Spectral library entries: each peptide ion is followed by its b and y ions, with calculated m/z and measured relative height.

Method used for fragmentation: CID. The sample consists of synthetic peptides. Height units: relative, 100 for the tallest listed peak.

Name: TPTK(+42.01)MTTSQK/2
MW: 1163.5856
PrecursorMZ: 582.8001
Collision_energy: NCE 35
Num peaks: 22
199.108 8 b2
275.171 2 y2
300.155 3 b3
351.678 2 b6++
362.203 14 y3
433.226 3 y7++
445.718 1 b8++
463.251 18 y4
470.261 16 b4
483.750 70 y8++
509.747 2 b9++
532.276 100 y9++
564.299 59 y5
601.301 10 b5
695.339 84 y6
702.349 8 b6
803.397 4 b7
865.445 30 y7
890.429 2 b8
966.492 39 y8
1018.487 10 b9
1063.545 1 y9

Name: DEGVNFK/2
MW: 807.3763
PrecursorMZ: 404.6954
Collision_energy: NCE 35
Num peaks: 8
147.113 2 y1
245.077 44 b2
294.181 4 y2
302.098 5 b3
347.182 1 y6++
408.224 1 y3
507.293 6 y4
564.314 100 y5

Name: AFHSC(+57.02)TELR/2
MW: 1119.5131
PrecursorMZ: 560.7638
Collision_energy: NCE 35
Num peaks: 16
175.119 2 y1
288.203 21 y2
339.666 1 y5++
356.172 15 b3
417.246 2 y3
443.204 31 b4
451.711 100 y7++
518.293 4 y4
525.245 7 y8++
603.234 2 b5
678.324 12 y5
704.282 2 b6
765.356 44 y6
833.325 16 b7
902.415 10 y7
946.409 4 b8

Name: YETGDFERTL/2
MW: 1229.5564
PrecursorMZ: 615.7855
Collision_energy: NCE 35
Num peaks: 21
233.150 6 y2
293.113 45 b2
389.251 14 y3
394.161 12 b3
419.209 1 y7++
451.182 4 b4
469.733 21 y8++
499.714 3 b8++
518.293 18 y4
534.254 2 y9++
550.238 28 b9++
566.209 12 b5
665.362 22 y5
713.278 4 b6
780.389 10 y6
837.410 30 y7
842.320 4 b7
938.458 100 y8
998.421 7 b8
1067.500 2 y9
1099.469 1 b9

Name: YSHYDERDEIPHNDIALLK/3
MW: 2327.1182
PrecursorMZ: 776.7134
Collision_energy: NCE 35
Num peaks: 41
260.197 10 y2
373.281 7 y3
388.162 12 b3
398.151 5 b6++
444.318 5 y4
462.269 31 y8++
476.201 5 b7++
510.795 100 y9++
533.715 10 b8++
551.225 5 b4
557.402 31 y5
567.338 24 y10++
598.236 60 b9++
631.859 19 y11++
654.778 45 b10++
666.252 36 b5
672.429 12 y6
689.372 7 y12++
703.305 12 b11++
767.423 45 y13++
786.472 29 y7
795.294 5 b6
828.856 7 b13++
831.944 33 y14++
886.369 45 b14++
889.458 36 y15++
923.531 55 y8
942.911 24 b15++
951.396 5 b7
970.989 83 y16++
978.430 62 b16++
1020.584 98 y9
1034.972 90 b17++
1039.519 21 y17++
1066.422 29 b8
1083.035 10 y18++
1091.514 60 b18++
1133.668 7 y10
1195.465 29 b9
1262.710 2 y11
1308.549 98 b10

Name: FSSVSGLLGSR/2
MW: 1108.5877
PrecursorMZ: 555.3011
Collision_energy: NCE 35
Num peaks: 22
175.119 2 y1
235.108 16 b2
262.151 6 y2
301.685 1 y6++
319.172 44 y3
322.140 2 b3
394.735 1 y8++
421.208 10 b4
432.257 29 y4
438.251 5 y9++
481.767 2 y10++
508.240 9 b5
545.341 5 y5
602.362 55 y6
678.346 7 b7
689.394 100 y7
788.462 16 y8
791.430 13 b8
848.451 4 b9
875.495 55 y9
935.483 2 b10
962.527 6 y10

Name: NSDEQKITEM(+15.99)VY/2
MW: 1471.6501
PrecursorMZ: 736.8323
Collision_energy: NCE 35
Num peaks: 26
281.150 6 y2
317.109 2 b3
408.198 2 b7++
428.185 9 y3
446.152 4 b4
514.260 1 y8++
523.243 4 b9++
557.228 9 y4
574.210 14 b5
578.781 1 y9++
596.761 100 b10++
636.295 2 y10++
646.295 88 b11++
658.275 16 y5
679.811 3 y11++
702.305 9 b6
771.359 5 y6
815.389 26 b7
899.454 8 y7
916.437 16 b8
1027.513 5 y8
1045.480 15 b9
1156.555 2 y9
1192.515 13 b10
1271.582 3 y10
1291.583 2 b11

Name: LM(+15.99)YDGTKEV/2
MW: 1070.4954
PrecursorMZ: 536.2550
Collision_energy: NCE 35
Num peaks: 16
247.129 4 y2
261.127 36 b2
375.224 10 y3
406.195 2 y7++
413.194 2 b7++
424.190 9 b3
476.271 3 y4
477.715 68 b8++
479.713 8 y8++
596.238 1 b5
648.320 19 y6
697.286 9 b6
811.383 100 y7
825.381 18 b7
954.424 13 b8
958.419 6 y8

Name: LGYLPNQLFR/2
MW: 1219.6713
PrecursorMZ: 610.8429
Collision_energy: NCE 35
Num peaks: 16
322.187 4 y2
334.176 35 b3
387.716 7 y6++
435.271 3 y3
444.259 7 y7++
447.260 17 b4
525.790 7 y8++
544.313 1 b5
554.301 2 y9++
563.330 1 y4
677.373 2 y5
774.426 100 y6
786.414 1 b7
887.510 12 y7
899.499 2 b8
1046.567 2 b9

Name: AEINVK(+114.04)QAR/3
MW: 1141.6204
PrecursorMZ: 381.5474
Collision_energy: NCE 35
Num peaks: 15
175.119 2 y1
201.087 16 b2
246.156 4 y2
308.680 13 y4++
314.171 3 b3
358.214 8 y5++
374.215 13 y3
415.236 18 y6++
428.214 2 b4
449.243 1 b7++
471.778 100 y7++
527.282 9 b5
536.299 5 y8++
616.353 2 y4
715.421 1 y5